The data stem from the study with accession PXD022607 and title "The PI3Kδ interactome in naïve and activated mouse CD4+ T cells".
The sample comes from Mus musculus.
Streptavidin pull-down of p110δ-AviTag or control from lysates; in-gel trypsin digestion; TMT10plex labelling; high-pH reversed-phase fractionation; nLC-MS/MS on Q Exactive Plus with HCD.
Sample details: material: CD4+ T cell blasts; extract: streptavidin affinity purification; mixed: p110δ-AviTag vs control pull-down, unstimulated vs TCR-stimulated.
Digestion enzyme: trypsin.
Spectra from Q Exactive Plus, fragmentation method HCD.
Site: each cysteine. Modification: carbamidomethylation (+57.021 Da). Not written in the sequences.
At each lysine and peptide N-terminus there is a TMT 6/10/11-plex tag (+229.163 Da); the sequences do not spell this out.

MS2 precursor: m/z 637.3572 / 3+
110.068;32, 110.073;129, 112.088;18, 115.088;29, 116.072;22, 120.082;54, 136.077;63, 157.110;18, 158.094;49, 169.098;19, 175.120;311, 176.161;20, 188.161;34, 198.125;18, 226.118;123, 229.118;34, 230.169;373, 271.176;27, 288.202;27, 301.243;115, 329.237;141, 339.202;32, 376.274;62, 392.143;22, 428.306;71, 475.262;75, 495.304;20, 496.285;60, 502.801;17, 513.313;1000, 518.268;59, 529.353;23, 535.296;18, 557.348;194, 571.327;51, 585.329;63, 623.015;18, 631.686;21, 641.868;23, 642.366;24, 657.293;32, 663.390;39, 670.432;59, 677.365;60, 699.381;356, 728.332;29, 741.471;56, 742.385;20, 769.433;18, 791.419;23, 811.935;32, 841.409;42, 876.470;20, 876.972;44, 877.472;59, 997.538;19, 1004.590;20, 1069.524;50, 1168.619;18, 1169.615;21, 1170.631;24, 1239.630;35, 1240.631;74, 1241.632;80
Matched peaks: none made
Best hit: no reliable match